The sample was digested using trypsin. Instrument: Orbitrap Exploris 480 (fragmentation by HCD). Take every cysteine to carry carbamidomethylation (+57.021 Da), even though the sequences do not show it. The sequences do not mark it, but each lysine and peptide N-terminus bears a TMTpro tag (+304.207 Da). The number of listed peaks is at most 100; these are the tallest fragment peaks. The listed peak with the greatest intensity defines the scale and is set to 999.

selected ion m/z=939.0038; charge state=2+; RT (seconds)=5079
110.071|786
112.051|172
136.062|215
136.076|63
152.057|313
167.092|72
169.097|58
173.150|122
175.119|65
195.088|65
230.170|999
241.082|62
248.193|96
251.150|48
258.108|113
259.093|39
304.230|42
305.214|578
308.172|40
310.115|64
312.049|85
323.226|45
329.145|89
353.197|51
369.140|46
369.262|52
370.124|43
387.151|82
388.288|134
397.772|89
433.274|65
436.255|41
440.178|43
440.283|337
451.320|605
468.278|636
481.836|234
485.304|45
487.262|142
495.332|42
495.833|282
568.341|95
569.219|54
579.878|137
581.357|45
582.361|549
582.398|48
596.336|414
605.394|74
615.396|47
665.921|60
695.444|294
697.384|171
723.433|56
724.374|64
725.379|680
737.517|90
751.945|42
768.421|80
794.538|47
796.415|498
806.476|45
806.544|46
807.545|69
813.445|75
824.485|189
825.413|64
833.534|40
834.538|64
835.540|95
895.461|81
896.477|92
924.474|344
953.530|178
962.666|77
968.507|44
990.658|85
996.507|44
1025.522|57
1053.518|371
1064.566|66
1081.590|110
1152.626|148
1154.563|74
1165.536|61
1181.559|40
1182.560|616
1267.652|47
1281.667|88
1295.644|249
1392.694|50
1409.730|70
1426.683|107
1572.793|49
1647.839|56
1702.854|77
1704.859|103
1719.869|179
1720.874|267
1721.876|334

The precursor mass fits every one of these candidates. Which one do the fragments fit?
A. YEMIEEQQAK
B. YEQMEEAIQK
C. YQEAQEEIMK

C; YQEAQEEIMK.

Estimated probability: 99%
Annotation: 725.379 [b3] | 468.278 [b1] | 1182.560 [b7] | 451.320 [y1] | 305.214 [intact tag] | 582.361 [y2] | 796.415 [b4] | 596.336 [b2] | 1053.518 [b6] | 924.474 [b5] | 440.283 [a1] | 695.444 [y3] | 1295.644 [b8] | 824.485 [y4] | 953.530 [y5] | 697.384 [a3] | 1152.626 [y7] | 258.108 [QE internal] | 1081.590 [y6] | 1426.683 [b9] | 568.341 [a2] | 896.477 [a5] | 329.145 [QEA internal] | 1281.667 [y8] | 387.151 [QEE internal] | 768.421 [a4] | 1154.563 [a7] | 1409.730 [y9] | 1064.566 [y6-NH3] | 136.076 [Y immonium] | 241.082 [EE-H2O internal] | 1165.536 [b7-NH3] | 1025.522 [a6] | 1392.694 [y9-NH3] | 1267.652 [a8] | 369.140 [QEE-H2O internal] | 806.476 [y4-H2O] | 259.093 [EE internal]